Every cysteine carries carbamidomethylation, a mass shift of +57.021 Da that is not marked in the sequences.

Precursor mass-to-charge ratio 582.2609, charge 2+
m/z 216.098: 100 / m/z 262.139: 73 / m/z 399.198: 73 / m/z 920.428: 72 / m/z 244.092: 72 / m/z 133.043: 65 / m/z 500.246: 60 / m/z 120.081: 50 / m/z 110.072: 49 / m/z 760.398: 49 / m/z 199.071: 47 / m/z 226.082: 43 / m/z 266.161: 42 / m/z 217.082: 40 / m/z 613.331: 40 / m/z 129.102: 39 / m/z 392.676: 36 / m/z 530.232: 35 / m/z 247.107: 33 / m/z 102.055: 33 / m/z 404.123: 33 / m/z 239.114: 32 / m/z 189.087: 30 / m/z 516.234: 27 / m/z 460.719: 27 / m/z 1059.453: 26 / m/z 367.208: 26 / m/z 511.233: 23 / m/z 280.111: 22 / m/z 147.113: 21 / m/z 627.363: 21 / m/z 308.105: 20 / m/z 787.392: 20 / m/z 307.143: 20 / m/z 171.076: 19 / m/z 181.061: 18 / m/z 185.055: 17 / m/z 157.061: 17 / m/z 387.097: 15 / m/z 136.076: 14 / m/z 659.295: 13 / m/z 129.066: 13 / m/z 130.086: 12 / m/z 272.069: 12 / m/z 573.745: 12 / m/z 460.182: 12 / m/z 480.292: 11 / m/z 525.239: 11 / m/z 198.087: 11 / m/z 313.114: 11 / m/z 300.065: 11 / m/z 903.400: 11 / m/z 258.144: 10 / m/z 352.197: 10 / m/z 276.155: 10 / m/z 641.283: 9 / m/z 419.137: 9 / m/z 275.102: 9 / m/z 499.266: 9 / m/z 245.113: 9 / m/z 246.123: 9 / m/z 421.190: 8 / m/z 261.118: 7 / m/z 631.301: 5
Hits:
#1 NECFLTHKD (99%)
Modifications: only the fixed ones
Elemental formula: C49H74N14O17S
Mass error: -0.4 ppm
Intensity explained: 63%
Backbone bonds with an ion: 7 of 8
Neutral mass: 1162.507 Da
Peptide ends: one end was not made by the enzyme
Order taken from the database: K8-D9
Labelled peaks: immonium E = 102.06; immonium H = 110.07; immonium F = 120.08; immonium C(cam) = 133.04; a2 = 216.10; b2-H2O = 226.08; internal-TH = 239.11; b2 = 244.09; y2-NH3 = 245.11; y2 = 262.14; internal-HK = 266.16; internal-CF-CO = 280.11; internal-CF = 308.11; internal-LTH = 352.20; internal-THK = 367.21; b3-NH3 = 387.10; y3 = 399.20; b3 = 404.12; internal-CFL = 421.19; y7²⁺ = 460.72; internal-LTHK = 480.29; internal-FLTH = 499.27; y4 = 500.25; y8-H2O²⁺ = 516.23; y8²⁺ = 525.24; parent-NH3²⁺ = 573.75; y5 = 613.33; y6 = 760.40; y7-NH3 = 903.40; y7 = 920.43

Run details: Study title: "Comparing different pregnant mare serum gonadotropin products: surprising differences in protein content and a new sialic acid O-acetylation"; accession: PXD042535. Taxon: Equus caballus. Recorded for this sample: material: pregnant mare serum gonadotropin product; product: company D. The enzyme used for digestion was trypsin. Instrument = Q Exactive.